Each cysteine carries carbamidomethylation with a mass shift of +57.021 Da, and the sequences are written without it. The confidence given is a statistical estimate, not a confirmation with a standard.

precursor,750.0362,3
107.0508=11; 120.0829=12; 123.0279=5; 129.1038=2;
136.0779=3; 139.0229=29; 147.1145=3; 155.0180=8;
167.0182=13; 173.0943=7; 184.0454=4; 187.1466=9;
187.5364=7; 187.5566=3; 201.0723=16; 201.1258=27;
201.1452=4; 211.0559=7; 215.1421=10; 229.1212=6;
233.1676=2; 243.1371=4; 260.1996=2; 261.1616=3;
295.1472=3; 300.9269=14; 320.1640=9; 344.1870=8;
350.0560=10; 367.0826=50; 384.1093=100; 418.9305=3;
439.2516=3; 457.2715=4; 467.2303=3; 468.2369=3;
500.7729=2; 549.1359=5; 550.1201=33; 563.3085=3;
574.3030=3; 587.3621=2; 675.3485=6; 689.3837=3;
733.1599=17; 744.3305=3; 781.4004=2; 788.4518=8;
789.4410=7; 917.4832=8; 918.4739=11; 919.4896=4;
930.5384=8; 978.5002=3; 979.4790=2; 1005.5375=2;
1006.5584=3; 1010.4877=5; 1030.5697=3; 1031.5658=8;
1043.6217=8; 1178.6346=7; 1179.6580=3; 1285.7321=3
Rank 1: DLDDDLGFHM[+15.9949]WVVSDNLLK, 0.90
Elemental formula: C100H150N24O33S
Monoisotopic mass: 2247.0518 Da
Intensity explained: 14%
Cleavages seen: 7 of 18
Protein match: Aspartate-semialdehyde dehydrogenase (asd, A0AAW9JXM8)
Position in protein: 308-326
Taxon: Carnobacterium maltaromaticum
Peaks accounted for: 147.1145 y1, 260.1996 y2, 187.1466 y3^2+, 689.3837 y6, 788.4518 y7, 781.4004 y13^2+, 1010.4877 y17^2+, 229.1212 b2, 129.1038 y1-H2O, 201.1258 a2, 120.0829 Imm-F
Apparently also in the isolation window: TLEILTELNIVNK (2+, m/z 750.45): 215.1421 b2, 344.1870 b3, 457.2715 b4, 930.5384 y8, 1043.6217 y9

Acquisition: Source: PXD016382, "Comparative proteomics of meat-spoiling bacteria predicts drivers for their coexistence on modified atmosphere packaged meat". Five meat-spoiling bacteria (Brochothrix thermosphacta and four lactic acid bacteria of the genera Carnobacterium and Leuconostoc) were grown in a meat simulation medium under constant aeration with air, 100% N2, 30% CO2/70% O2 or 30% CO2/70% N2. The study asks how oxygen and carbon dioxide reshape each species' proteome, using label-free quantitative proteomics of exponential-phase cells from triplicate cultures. Sample conditions: material: bacterial cells; medium: meat simulation medium; time: exponential growth phase. Digestion of the proteins employed trypsin. Instrument: Q Exactive HF-X, HCD.